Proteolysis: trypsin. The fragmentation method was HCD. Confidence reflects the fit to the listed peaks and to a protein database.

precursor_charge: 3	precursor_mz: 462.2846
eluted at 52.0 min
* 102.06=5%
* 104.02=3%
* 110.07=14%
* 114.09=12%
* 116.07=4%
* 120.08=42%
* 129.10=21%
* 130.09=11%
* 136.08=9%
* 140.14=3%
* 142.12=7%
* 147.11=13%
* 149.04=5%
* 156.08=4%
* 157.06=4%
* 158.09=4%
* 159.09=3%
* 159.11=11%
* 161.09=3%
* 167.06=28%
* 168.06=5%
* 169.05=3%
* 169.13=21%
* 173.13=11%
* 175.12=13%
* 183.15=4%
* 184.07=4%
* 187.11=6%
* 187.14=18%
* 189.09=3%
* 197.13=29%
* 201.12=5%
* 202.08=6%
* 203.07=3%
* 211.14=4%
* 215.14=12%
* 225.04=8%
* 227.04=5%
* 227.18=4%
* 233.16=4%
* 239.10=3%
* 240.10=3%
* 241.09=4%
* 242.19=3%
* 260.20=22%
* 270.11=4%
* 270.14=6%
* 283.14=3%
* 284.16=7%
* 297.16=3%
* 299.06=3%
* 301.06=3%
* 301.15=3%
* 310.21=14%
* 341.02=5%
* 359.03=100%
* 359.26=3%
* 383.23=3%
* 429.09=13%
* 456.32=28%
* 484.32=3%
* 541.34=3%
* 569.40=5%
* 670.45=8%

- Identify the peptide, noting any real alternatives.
  ITSVNSLTLPVLK (very high, 99%)

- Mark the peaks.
  129.10: y1-18
130.09: y1-17
147.11: y1
187.14: a2
197.13: b2-18
215.14: b2
242.19: y2-18
260.20: y2
283.14: int. SVN-18
284.16: b3-18
301.15: int. SVN
310.21: int. LPV
359.26: y3
383.23: b4-18
456.32: y4
569.40: y5
670.45: y6

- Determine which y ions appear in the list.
  y1, y2, y3, y4, y5 and y6.

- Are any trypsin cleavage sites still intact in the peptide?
  Zero missed sites.

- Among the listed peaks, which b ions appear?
  b2.

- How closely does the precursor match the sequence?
  From the calculated m/z, 462.2852, an error of -1.3 ppm follows.